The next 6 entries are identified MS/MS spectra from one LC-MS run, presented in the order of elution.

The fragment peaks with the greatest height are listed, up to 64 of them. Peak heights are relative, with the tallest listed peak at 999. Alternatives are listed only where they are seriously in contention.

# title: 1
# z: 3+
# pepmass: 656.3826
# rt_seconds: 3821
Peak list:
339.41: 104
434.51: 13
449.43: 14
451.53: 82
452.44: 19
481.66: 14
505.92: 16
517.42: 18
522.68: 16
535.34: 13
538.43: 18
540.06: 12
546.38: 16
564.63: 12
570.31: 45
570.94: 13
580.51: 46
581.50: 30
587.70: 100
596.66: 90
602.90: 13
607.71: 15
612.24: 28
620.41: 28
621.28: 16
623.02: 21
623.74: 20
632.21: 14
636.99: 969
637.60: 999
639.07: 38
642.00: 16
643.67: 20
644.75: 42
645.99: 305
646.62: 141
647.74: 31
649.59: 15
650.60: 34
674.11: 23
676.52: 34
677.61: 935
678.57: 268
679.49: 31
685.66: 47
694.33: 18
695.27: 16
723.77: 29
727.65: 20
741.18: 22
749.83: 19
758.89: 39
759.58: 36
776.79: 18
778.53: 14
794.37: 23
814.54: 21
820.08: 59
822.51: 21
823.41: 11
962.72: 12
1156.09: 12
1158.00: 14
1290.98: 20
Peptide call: (+304.21)-ISDTGLAAGTVPEK(+304.21) [near certain, 99%]
Labelled peaks: 451.53 = y1; 580.51 = y2; 677.61 = y3; 339.41 = y3++; 620.41 = b3; 596.66 = b10++; 1290.98 = b11; 645.99 = b11++; 587.70 = b10-H2O++; 636.99 = b11-H2O++; 685.66 = b12-H2O++; 650.60 = precursor-H2O+++; 452.44 = y1 13C; 678.57 = y3 13C

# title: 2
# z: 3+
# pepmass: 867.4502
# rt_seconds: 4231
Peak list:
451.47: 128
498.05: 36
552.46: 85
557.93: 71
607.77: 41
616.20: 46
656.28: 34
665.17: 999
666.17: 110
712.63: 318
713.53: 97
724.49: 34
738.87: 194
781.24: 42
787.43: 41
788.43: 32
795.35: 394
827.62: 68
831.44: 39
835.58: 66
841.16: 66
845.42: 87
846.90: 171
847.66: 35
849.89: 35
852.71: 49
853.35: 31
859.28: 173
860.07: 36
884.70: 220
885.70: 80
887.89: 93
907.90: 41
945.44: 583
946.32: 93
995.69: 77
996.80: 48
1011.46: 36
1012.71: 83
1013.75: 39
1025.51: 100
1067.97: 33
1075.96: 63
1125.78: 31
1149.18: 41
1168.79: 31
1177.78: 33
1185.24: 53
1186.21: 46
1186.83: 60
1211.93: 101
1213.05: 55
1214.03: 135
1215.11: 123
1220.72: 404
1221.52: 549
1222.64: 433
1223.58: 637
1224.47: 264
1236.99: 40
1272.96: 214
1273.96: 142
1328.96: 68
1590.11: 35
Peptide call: (+304.21)-YYRPTEVDFLQGDC(+57.02)TK(+304.21) [near certain, 99%]
Labelled peaks: 451.47 = y1; 552.46 = y2; 712.63 = y3; 827.62 = y4; 1012.71 = y6; 1125.78 = y7; 1272.96 = y8; 907.90 = y13++; 1214.03 = b7; 607.77 = b7++; 1328.96 = b8; 665.17 = b8++; 738.87 = b9++; 795.35 = b10++; 887.89 = b12++; 945.44 = b13++; 1075.96 = b15++; 995.69 = y6-NH3; 859.28 = y12++ or b11++; 884.70 = y5 or b4; 713.53 = y3 13C; 996.80 = y6-NH3 13C; 1013.75 = y6 13C; 1215.11 = b7 13C; 1273.96 = y8 13C

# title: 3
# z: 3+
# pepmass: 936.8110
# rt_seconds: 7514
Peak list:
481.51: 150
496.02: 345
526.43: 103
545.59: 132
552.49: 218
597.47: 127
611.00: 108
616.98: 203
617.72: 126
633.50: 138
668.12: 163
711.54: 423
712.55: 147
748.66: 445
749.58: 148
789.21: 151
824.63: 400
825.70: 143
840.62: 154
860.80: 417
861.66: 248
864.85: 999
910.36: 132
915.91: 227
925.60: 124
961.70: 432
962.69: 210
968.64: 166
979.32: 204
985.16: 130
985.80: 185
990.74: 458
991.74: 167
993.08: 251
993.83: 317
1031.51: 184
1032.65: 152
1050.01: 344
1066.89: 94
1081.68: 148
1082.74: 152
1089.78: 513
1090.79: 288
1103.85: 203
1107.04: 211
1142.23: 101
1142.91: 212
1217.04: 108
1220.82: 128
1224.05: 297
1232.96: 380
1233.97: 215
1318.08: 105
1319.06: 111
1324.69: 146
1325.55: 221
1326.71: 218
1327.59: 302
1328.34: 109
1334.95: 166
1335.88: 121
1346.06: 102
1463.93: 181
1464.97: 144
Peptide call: (+304.21)-SQLDLELEIENMGAHLNAYTSR [near certain, 99%]
Labelled peaks: 526.43 = y4; 597.47 = y5; 711.54 = y6; 824.63 = y7; 961.70 = y8; 481.51 = y8++; 1089.78 = y10; 545.59 = y10++; 1220.82 = y11; 611.00 = y11++; 1334.95 = y12; 668.12 = y12++; 1463.93 = y13; 789.21 = y14++; 910.36 = y16++; 633.50 = b3; 748.66 = b4; 990.74 = b6; 496.02 = b6++; 1103.85 = b7; 1232.96 = b8; 1346.06 = b9; 860.80 = b12++; 1050.01 = b16++; 1107.04 = b17++; 1142.23 = b18++; 1224.05 = b19++; 1318.08 = b21++; 712.55 = y6 13C; 749.58 = b4 13C; 825.70 = y7 13C; 962.69 = y8 13C; 991.74 = b6 13C; 1090.79 = y10 13C; 1233.97 = b8 13C; 1335.88 = y12 13C; 1464.97 = y13 13C

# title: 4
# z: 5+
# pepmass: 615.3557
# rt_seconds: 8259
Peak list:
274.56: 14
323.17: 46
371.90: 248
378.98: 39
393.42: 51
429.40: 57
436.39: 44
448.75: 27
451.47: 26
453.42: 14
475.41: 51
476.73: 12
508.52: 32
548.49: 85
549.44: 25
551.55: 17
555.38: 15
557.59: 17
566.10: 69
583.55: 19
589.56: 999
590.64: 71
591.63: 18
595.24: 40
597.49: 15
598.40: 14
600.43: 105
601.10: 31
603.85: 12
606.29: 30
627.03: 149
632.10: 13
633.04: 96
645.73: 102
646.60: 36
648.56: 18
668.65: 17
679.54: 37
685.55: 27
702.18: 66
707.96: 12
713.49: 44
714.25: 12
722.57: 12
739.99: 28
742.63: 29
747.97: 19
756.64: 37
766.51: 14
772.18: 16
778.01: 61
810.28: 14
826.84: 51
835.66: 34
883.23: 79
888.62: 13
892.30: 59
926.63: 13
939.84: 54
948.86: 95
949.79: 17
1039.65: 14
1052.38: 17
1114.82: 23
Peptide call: (+304.21)-GIPLATGDTSPEPELLPGAPLPPPK(+304.21) [very likely, 90%]
Labelled peaks: 451.47 = y1; 548.49 = y2; 645.73 = y3; 742.63 = y4; 371.90 = y4++; 589.56 = y9++; 475.41 = b2; 685.55 = b4; 756.64 = b5; 835.66 = b14++; 892.30 = b15++; 948.86 = b16++; 713.49 = b12-H2O++; 883.23 = b15-H2O++; 549.44 = y2 13C; 646.60 = y3 13C

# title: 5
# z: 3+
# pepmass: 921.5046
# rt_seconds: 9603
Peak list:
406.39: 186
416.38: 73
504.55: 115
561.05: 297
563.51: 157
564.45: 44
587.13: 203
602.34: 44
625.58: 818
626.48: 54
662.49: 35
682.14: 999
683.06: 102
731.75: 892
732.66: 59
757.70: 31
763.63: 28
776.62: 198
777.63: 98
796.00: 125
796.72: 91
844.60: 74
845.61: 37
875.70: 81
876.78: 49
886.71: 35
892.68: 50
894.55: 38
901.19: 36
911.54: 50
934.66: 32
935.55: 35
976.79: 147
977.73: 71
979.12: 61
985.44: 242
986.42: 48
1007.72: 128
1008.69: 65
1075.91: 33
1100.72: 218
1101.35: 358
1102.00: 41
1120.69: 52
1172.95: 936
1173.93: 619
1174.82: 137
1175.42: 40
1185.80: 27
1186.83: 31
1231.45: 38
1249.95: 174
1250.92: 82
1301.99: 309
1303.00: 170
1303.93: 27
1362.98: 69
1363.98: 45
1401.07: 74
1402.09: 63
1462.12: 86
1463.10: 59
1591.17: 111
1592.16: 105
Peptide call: (+304.21)-TPPYEDLEIVEPVTVNVFLQR [near certain, 99%]
Labelled peaks: 416.38 = y3; 563.51 = y4; 662.49 = y5; 776.62 = y6; 875.70 = y7; 976.79 = y8; 1075.91 = y9; 1172.95 = y10; 587.13 = y10++; 1301.99 = y11; 1401.07 = y12; 757.70 = y13++; 406.39 = b1; 763.63 = b4; 892.68 = b5; 1007.72 = b6; 504.55 = b6++; 1120.69 = b7; 561.05 = b7++; 1249.95 = b8; 625.58 = b8++; 1362.98 = b9; 682.14 = b9++; 1462.12 = b10; 731.75 = b10++; 1591.17 = b11; 796.00 = b11++; 844.60 = b12++; 1100.72 = b17++; 985.44 = b15-H2O++; 564.45 = y4 13C; 777.63 = y6 13C; 876.78 = y7 13C; 977.73 = y8 13C; 1008.69 = b6 13C; 1173.93 = y10 13C; 1250.92 = b8 13C; 1303.00 = y11 13C; 1363.98 = b9 13C; 1402.09 = y12 13C; 1463.10 = b10 13C; 1592.16 = b11 13C

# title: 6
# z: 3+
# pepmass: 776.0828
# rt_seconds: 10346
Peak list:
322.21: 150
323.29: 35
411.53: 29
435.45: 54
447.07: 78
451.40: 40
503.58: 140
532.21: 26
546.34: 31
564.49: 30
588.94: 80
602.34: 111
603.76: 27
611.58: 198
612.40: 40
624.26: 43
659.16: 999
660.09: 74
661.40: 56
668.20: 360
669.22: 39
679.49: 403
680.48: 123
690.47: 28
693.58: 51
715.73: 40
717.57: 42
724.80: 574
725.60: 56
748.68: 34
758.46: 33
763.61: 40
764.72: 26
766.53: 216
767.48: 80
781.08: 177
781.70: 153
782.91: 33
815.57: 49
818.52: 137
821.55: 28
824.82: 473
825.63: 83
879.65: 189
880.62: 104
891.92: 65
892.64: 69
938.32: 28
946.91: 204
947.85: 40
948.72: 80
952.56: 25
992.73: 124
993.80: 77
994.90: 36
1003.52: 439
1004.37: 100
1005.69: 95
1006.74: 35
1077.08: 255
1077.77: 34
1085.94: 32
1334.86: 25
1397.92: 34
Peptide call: (+304.21)-ANEAMAIDTLLISDELFR [near certain, 99%]
Labelled peaks: 322.21 = y2; 435.45 = y3; 564.49 = y4; 679.49 = y5; 766.53 = y6; 879.65 = y7; 992.73 = y8; 690.47 = b4; 821.55 = b5; 892.64 = b6; 1005.69 = b7; 503.58 = b7++; 611.58 = b9++; 1334.86 = b10; 668.20 = b10++; 724.80 = b11++; 781.08 = b12++; 824.82 = b13++; 946.91 = b15++; 1003.52 = b16++; 546.34 = y4-H2O; 659.16 = b10-H2O++; 815.57 = b13-H2O++; 602.34 = b9-H2O++ or b3-NH3; 680.48 = y5 13C; 767.48 = y6 13C; 880.62 = y7 13C; 993.80 = y8 13C; 1006.74 = b7 13C

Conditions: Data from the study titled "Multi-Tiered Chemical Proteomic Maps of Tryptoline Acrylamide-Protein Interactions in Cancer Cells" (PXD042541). The sample was prepared from Homo sapiens. Experimental condition: strain: Ramos; material: cells. Proteolysis: trypsin. Ion dissociation was performed by CID. Fragment masses are of low resolution, good to about 0.5 m/z.